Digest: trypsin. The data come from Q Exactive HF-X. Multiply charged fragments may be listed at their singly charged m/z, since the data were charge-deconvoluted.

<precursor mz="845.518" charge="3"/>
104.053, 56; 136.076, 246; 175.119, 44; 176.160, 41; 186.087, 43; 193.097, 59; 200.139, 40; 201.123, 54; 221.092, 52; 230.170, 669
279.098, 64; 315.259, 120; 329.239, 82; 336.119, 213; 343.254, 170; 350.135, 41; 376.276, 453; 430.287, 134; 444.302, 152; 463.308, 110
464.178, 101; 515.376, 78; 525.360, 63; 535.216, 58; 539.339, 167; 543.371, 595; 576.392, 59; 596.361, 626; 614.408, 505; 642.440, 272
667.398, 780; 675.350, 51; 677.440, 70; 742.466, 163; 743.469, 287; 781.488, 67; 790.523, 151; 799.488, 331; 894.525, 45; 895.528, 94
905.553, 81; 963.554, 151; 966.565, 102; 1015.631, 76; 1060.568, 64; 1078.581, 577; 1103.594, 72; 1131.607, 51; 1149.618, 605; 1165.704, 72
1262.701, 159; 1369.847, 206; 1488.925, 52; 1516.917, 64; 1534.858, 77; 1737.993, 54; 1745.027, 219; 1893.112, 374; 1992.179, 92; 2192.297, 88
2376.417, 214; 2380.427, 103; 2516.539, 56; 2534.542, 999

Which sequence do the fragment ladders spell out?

Converting the precursor at m/z 845.518 (3+) to neutral mass gives 2533.532 Da.

y ladder (C-terminus first), start = water + proton (19.018):
y1 376.276: +357.258 = K(+229.16)
y2 463.308: +87.032 = S
y3 576.392: +113.084 = L/I
y4 677.440: +101.048 = T
y5 790.523: +113.083 = L/I
y6 905.553: +115.030 = D
y8 1165.704: +260.151 = possibly F + L/I
y 1893.112: +727.408 = unidentified residues
y 1992.179: +99.067 = V
y 2192.297: +200.118 = possibly L/I + S, or T + V
Remainder from the last y ion to MH+: 342.24 = L/I with the terminal +229.16

b series, N-terminal end first, starting from the mass of a proton (1.007):
b1 343.254: +342.247 = L/I with the terminal +229.16
b2 444.302: +101.048 = T
b3 543.371: +99.069 = V
b4 642.440: +99.069 = V
b 1369.847: +727.407 = unidentified residues
b 1516.917: +147.070 = F
b 1745.027: +228.110 = possibly D + L/I, or E + V, or M + P

Given the precursor mass, the b ion at 1516.917 and the y ion at 905.553 break bonds that are 113.08 apart: L/I

So far the sequence reads [TMT6plex]-LTVV(727.407 Da)FLDLTLSK[TMT6plex], with masses in place of the unread parts. Mass does not tell L from I, so L stands for either.

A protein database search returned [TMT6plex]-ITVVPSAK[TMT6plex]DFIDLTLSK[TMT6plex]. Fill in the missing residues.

727.407 = PSAK[TMT6plex]D (calculated 727.407)
Its calculated mass is 2533.534 Da, and the precursor gives 2533.532.

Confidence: 0.99
Peak annotations:
mz,ion
230.170,cleaved tag
315.259,a1
343.254,b1
376.276,y1
444.302,b2
463.308,y2
515.376,a3
525.360,b3-18
543.371,b3
576.392,y3
642.440,b4
677.440,y4
790.523,y5
905.553,y6
1165.704,y8
1369.847,b9
1488.925,a10
1516.917,b10
1745.027,b12
1893.112,y13
1992.179,y14
2192.297,y16
2534.542,prec